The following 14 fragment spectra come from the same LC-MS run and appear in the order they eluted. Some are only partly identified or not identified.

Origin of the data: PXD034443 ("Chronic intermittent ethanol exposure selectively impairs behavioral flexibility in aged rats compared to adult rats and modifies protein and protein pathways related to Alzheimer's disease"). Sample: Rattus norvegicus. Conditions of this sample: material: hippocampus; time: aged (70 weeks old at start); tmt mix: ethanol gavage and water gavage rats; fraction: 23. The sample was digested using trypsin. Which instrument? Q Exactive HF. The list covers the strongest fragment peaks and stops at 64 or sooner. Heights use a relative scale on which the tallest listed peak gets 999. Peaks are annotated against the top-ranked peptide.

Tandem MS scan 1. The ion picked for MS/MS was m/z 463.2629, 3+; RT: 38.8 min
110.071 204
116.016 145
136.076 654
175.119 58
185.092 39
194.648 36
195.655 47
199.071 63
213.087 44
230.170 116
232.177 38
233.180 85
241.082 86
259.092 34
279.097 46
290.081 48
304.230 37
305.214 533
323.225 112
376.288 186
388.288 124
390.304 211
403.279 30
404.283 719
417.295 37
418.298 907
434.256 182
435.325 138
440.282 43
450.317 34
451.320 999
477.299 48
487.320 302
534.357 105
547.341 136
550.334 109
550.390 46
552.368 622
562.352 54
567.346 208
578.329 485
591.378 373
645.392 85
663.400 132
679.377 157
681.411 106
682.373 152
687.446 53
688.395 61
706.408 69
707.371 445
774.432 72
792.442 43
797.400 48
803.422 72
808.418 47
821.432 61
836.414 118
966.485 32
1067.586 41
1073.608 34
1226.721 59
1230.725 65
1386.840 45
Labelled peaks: {"451.320": "y1+ +K(+304.21)", "534.357": "y2+ +T(-18.01)", "591.378": "y3+ +G", "706.408": "y4+ +D", "821.432": "y5+ +D", "404.283": "b1+ +(+304.21)-V", "567.346": "b2+ +Y", "682.373": "b3+ +D", "797.400": "b4+ +D", "688.395": "y4-H2O+", "803.422": "y5-H2O+", "966.485": "y6-H2O+", "836.414": "b5-H2O+", "376.288": "a1+", "136.076": "immonium Y", "305.214": "intact tag"}
Proposed peptides:
  (+304.21)-VYDDGT(-18.01)K(+304.21) - toss-up

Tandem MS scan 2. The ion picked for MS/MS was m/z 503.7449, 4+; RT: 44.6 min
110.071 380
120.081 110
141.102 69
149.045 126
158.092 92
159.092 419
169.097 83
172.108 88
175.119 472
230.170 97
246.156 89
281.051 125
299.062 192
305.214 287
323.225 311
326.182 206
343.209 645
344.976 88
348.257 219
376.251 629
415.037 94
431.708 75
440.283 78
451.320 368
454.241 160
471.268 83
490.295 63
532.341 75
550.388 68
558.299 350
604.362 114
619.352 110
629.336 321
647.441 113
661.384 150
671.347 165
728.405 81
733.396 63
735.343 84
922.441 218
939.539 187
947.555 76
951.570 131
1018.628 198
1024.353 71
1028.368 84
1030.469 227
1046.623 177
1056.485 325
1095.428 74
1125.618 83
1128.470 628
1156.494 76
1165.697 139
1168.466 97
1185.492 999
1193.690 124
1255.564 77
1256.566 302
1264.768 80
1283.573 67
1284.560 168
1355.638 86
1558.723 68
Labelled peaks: {"175.119": "y1+ +R", "246.156": "y2+ +A", "343.209": "y3+ +P", "172.108": "y3++", "471.268": "y4+ +Q", "558.299": "y5+ +S", "629.336": "y6+ +A", "728.405": "y7+ +V", "376.251": "b1+ +(+304.21)-A", "619.352": "b3+ +WG", "733.396": "b4+ +N", "1128.470": "b7+ +NQD(+37.95)", "1185.492": "b8+ +G", "1284.560": "b9+ +V", "158.092": "y1-NH3+", "326.182": "y3-NH3+", "454.241": "y4-NH3+", "1168.466": "b8-NH3+", "348.257": "a1+", "1256.566": "a9+", "141.102": "PA-CO internal", "169.097": "PA internal", "159.092": "immonium W", "305.214": "intact tag"}
Proposed peptides:
  (+304.21)-AWGNNQDGVVASQPAR, carrying a calcium ion in place of two protons (+37.947 Da) at an undetermined site - very likely

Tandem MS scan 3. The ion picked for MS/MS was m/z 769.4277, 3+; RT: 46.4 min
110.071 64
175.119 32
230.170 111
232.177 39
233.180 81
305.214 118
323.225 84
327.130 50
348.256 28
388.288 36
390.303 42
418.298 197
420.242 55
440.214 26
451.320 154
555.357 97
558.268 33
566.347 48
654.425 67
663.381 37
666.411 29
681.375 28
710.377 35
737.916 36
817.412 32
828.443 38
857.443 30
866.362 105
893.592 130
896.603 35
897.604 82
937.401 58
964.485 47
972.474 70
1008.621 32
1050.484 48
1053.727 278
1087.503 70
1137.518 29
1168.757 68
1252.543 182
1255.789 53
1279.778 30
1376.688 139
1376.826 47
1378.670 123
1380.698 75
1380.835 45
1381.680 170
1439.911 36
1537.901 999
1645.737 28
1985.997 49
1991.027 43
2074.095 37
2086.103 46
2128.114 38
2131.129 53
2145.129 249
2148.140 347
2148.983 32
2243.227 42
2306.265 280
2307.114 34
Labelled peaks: {"451.320": "y1+ +K(+304.21)", "1053.727": "y4+ +GIK(+304.21)", "1168.757": "y5+ +N(+0.98)", "1255.789": "y6+ +S", "1439.911": "y8+ +AL", "420.242": "b1+ +(+304.21)-D", "866.362": "b6+", "937.401": "b7+ +A", "1050.484": "b8+ +L", "1137.518": "b9+ +S", "1252.543": "b10+ +N(+0.98)", "1537.901": "y9-NH3+", "305.214": "intact tag"}
Proposed peptides:
  (+304.21)-DC(+57.02)GGGDALSN(+0.98)GIK(+304.21)K(+304.21) with an M+1 precursor - likely

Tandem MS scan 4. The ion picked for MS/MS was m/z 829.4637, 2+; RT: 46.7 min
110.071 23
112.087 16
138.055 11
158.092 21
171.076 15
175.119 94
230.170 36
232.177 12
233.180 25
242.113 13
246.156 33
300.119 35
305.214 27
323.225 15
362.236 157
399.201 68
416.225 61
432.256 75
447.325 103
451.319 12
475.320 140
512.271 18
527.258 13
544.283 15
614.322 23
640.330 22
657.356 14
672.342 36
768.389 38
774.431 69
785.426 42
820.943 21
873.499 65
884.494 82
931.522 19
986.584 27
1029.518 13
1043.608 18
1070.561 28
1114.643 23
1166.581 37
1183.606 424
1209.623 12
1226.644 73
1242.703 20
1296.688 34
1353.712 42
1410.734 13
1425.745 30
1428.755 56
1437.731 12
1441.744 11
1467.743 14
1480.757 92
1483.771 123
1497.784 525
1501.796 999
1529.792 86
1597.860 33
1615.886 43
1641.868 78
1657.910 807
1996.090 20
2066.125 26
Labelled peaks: {"175.119": "y1+ +R", "246.156": "y2+ +A", "416.225": "y4+ +P(+15.99)G", "544.283": "y5+ +Q", "672.342": "y7+ +GA", "785.426": "y8+ +L", "884.494": "y9+ +V", "1070.561": "y11+ +GE", "1183.606": "y12+ +P(+15.99)", "1296.688": "y13+ +I", "362.236": "b1+ +(+304.21)-G", "475.320": "b2+ +I", "774.431": "b5+ +P(+15.99)GE", "873.499": "b6+ +V", "986.584": "b7+ +L", "1043.608": "b8+ +G", "1114.643": "b9+ +A", "1242.703": "b10+ +Q", "158.092": "y1-NH3+", "399.201": "y4-NH3+", "527.258": "y5-NH3+", "1166.581": "y12-NH3+", "640.330": "y13-NH3++", "447.325": "a2+", "820.943": "precursor-NH3++", "1657.910": "precursor+", "242.113": "P(+15.99)GA internal", "300.119": "P(+15.99)GE internal", "512.271": "P(+15.99)GEVL internal", "112.087": "immonium R-NH3", "305.214": "intact tag"}
Proposed peptides:
  (+304.21)-GIP(+15.99)GEVLGAQP(+15.99)GAR - likely

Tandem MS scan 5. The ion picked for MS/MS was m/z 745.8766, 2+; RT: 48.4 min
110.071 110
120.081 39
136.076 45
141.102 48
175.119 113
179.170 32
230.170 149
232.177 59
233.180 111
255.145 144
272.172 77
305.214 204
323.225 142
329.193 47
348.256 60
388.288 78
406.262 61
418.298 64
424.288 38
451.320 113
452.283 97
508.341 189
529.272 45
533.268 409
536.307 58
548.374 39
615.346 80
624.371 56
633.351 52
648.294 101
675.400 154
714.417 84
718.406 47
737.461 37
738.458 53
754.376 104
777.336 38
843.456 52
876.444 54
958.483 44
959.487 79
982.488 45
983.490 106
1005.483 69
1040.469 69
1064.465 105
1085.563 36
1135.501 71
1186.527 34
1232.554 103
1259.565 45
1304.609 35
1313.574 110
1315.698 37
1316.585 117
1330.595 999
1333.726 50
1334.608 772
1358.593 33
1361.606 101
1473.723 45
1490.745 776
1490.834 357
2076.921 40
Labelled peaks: {"175.119": "y1+ +R", "272.172": "y2+ +P", "533.268": "y5+ +SSS", "648.294": "y6+ +D", "777.336": "y7+ +E", "452.283": "b1+ +(+304.21)-F", "615.346": "b2+ +Y", "714.417": "b3+ +V", "843.456": "b4+ +E", "958.483": "b5+ +D", "255.145": "y2-NH3+", "424.288": "a1+", "1490.745": "precursor+", "120.081": "immonium F", "136.076": "immonium Y", "305.214": "intact tag"}
Proposed peptides:
  (+304.21)-FYVEDSSSPR - near certain
Precursor mass error: +0.9 ppm
Matched intensity: 30%
Peptide ends: one end was not made by the enzyme
Order taken from the database: none

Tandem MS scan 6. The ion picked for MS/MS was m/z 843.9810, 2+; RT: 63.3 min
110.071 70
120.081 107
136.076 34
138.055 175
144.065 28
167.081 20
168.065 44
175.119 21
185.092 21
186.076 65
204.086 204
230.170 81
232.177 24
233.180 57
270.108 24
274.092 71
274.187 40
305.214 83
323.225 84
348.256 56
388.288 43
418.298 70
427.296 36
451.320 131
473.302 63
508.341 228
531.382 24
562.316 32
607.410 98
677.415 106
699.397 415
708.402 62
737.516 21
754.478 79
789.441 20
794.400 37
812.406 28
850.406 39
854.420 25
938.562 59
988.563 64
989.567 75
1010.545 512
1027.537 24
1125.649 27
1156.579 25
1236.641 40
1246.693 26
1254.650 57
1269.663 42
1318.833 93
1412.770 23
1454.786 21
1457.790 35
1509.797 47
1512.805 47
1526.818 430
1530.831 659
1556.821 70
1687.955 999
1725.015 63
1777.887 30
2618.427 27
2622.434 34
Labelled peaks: {"451.320": "y1+ +K(+304.21)", "677.415": "y3+ +PE", "1027.537": "y6+ +NVD(+21.98)", "1156.579": "y7+ +E", "1269.663": "y8+ +I", "418.298": "b1+ +(+304.21)-L", "531.382": "b2+ +I", "1010.545": "b6+", "1236.641": "b8+ +PE", "305.214": "intact tag"}
Proposed peptides:
  (+304.21)-LIENVDPEK(+304.21) with a sodium ion in place of a proton (+21.982 Da) (unlocalised) - very likely

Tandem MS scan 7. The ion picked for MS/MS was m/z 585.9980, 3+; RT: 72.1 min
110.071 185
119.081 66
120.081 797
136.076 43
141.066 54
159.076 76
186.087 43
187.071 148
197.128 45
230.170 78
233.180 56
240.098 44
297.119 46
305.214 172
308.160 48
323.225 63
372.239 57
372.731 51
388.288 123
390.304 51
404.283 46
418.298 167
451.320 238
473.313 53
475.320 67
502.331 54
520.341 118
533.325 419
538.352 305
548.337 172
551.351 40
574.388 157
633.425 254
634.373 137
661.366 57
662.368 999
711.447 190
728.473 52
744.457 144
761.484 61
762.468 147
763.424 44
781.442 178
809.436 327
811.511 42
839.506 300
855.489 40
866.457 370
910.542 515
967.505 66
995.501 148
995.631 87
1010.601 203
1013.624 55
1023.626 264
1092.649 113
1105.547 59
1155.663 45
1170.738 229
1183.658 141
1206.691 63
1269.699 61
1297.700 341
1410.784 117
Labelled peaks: {"451.320": "y1+ +K(+304.21)", "520.341": "y2+ +S(-18.01)", "633.425": "y3+ +L", "761.484": "y4+ +Q", "418.298": "b1+ +(+304.21)-L", "533.325": "b2+ +D", "662.368": "b3+ +E", "809.436": "b4+ +F", "866.457": "b5+ +G", "995.501": "b6+ +E", "502.331": "y2-H2O+", "744.457": "y4-NH3+", "372.239": "y4-H2O++", "372.731": "y4-NH3++", "1105.547": "b7-H2O+", "390.304": "a1+", "634.373": "a3+", "781.442": "a4+", "967.505": "a6+", "159.076": "GE-CO internal", "187.071": "GE internal", "120.081": "immonium F", "305.214": "intact tag"}
Proposed peptides:
  (+304.21)-LDEFGEQLS(-18.01)K(+304.21) - likely

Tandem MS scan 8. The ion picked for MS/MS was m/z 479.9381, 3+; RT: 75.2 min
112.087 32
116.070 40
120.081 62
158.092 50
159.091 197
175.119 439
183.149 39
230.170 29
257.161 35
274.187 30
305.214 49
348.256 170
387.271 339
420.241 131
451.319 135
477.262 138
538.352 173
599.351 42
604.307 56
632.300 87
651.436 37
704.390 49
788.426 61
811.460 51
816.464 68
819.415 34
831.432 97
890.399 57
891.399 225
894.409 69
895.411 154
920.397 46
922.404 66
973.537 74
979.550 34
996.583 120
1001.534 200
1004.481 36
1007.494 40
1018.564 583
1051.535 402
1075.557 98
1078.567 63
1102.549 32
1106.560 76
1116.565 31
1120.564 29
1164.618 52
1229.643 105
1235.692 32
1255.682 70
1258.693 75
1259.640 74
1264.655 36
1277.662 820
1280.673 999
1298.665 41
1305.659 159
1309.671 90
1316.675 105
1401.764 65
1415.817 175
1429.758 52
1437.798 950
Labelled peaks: {"175.119": "y1+ +R", "274.187": "y2+ +V", "387.271": "y3+ +I", "1018.564": "y10+", "420.241": "b1+ +(+304.21)-D", "477.262": "b2+ +G", "704.390": "b5+ +LGG", "1051.535": "b8+ +LPD(+21.98)", "1164.618": "b9+ +I", "158.092": "y1-NH3+", "257.161": "y2-NH3+", "604.307": "y5-NH3+", "831.432": "y8-NH3+", "1001.534": "y10-NH3+", "1437.798": "precursor+", "112.087": "immonium R-NH3", "305.214": "intact tag"}
Proposed peptides:
  (+304.21)-DGLGGLPDIVR and a sodium ion in place of a proton (+21.982 Da), position not fixed by the fragments - very likely

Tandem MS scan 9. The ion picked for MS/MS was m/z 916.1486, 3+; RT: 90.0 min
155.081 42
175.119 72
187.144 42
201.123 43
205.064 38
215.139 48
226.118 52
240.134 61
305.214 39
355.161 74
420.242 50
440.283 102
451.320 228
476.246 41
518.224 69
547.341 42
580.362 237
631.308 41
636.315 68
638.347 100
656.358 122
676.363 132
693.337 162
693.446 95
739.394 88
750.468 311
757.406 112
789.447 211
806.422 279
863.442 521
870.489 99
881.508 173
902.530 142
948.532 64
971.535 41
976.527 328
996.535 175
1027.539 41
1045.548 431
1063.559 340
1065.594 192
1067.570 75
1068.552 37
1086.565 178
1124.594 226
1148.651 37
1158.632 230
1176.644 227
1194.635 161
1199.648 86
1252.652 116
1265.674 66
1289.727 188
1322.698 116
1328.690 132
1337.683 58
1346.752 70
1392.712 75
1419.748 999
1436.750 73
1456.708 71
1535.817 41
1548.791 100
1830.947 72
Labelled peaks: {"451.320": "y1+ +K(+304.21)", "580.362": "y2+ +E", "693.446": "y3+ +L", "750.468": "y4+ +G", "881.508": "y5+ +M", "996.535": "y6+ +D", "1067.570": "y7+ +A", "1124.594": "y8+ +G", "1252.652": "y10+ +GA", "1456.708": "y12+ +GM(+15.99)", "420.242": "b1+ +(+304.21)-D", "636.315": "b3+ +SE", "693.337": "b4+ +G", "806.422": "b5+ +L", "863.442": "b6+ +G", "976.527": "b7+ +I", "1063.559": "b8+ +S", "1176.644": "b9+ +I", "1289.727": "b10+ +I", "1346.752": "b11+ +G", "1392.712": "y12-CH4SO+", "1045.548": "b8-H2O+", "1158.632": "b9-H2O+", "948.532": "a7+", "1148.651": "a9+", "201.123": "IS internal", "205.064": "GM(+15.99) internal", "305.214": "intact tag"}
Proposed peptides:
  (+304.21)-DSEGLGISIIGM(+15.99)GAGADMGLEK(+304.21) with an M+1 precursor - near certain
Matched intensity: 55%
Order taken from the database: S2-E3, G13-A14

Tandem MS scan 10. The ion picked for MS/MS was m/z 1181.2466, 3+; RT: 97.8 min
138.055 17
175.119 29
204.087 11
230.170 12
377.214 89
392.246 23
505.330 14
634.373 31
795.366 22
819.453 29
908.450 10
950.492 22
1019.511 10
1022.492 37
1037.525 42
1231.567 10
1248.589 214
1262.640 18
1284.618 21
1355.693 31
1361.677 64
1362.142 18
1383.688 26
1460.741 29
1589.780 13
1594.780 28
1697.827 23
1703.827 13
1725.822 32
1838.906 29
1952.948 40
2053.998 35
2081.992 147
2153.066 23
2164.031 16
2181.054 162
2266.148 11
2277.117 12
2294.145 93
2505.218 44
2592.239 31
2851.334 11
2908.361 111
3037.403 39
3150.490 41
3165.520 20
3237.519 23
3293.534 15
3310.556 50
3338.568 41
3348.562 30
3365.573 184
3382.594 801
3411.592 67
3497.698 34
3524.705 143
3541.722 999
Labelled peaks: nothing assigned
Proposed peptides: unassigned

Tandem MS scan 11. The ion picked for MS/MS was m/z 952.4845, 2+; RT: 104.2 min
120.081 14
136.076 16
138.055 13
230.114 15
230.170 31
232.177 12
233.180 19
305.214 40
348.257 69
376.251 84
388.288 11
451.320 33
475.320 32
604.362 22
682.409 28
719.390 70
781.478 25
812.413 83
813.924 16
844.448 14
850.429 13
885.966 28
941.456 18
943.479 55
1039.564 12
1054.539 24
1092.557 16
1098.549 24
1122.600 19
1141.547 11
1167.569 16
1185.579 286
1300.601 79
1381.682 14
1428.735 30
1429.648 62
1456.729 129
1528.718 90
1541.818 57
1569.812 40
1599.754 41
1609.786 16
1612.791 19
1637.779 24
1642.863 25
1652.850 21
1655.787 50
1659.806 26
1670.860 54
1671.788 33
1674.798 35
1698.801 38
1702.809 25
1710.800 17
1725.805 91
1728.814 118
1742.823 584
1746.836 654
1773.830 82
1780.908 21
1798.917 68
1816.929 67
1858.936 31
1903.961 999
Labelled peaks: nothing assigned
Proposed peptides: not identified

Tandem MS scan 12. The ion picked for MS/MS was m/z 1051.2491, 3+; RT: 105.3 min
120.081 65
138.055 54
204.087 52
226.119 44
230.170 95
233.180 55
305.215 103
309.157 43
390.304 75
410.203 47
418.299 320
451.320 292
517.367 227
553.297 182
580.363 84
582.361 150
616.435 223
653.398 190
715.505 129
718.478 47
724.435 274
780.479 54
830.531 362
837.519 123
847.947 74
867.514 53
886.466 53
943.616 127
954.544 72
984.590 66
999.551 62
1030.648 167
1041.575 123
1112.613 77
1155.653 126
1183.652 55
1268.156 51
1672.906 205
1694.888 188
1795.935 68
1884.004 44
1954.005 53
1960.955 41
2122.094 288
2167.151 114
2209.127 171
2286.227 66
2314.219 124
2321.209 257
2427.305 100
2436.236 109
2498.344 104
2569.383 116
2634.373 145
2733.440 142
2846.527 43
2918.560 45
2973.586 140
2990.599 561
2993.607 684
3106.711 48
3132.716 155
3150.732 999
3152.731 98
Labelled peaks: nothing assigned
Proposed peptides: no confident match

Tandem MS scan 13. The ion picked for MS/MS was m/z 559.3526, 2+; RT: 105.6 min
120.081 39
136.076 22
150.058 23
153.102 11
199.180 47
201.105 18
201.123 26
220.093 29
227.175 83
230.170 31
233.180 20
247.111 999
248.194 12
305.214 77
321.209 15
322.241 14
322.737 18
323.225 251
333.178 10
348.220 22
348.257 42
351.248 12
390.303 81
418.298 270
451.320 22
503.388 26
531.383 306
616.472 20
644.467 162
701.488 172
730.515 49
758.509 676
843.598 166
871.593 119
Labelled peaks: {"150.058": "y1+ +M", "247.111": "y2+ +P", "418.298": "b1+ +(+304.21)-L", "531.383": "b2+ +L", "644.467": "b3+ +L", "701.488": "b4+ +G", "758.509": "b5+ +G", "871.593": "b6+ +L", "390.303": "a1+", "503.388": "a2+", "616.472": "a3+", "730.515": "a5+", "843.598": "a6+", "199.180": "LL-CO internal", "227.175": "LL internal", "305.214": "intact tag"}
Proposed peptides:
  (+304.21)-LLLGGLPM - near certain
Precursor mass error: +0.5 ppm
Matched intensity: 84%
Peptide ends: one end was not made by the enzyme
Order taken from the database: none

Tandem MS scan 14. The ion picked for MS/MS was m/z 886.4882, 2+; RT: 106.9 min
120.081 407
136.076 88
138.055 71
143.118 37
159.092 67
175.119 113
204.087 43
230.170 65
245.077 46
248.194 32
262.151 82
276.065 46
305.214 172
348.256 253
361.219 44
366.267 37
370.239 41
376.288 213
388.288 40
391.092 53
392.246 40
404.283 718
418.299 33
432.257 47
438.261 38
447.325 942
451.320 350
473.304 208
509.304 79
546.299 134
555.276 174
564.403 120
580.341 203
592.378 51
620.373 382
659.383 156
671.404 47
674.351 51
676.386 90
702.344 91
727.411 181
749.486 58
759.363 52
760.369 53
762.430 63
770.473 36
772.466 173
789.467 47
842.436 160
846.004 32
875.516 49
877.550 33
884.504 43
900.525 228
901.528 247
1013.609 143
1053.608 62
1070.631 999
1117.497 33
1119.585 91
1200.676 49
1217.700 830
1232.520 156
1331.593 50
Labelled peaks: {"175.119": "y1+ +R", "262.151": "y2+ +S", "361.219": "y3+ +V", "432.257": "y4+ +A", "546.299": "y5+ +N", "659.383": "y6+ +L", "772.466": "y7+ +L", "900.525": "y8+ +Q", "1013.609": "y9+ +I", "1070.631": "y10+ +G", "1217.700": "y11+ +F", "404.283": "b1+ +(+304.21)-V", "555.276": "b2+ +C(+47.98)", "702.344": "b3+ +F", "759.363": "b4+ +G", "1053.608": "y10-NH3+", "1200.676": "y11-NH3+", "376.288": "a1+", "674.351": "a3+", "120.081": "immonium F", "305.214": "intact tag", "901.528": "y8+ iso1"}
Proposed peptides:
  (+304.21)-VC(+47.98)FGIQLLNAVSR - very likely
Precursor mass error: -0.3 ppm
Matched intensity: 53%
Order taken from the database: none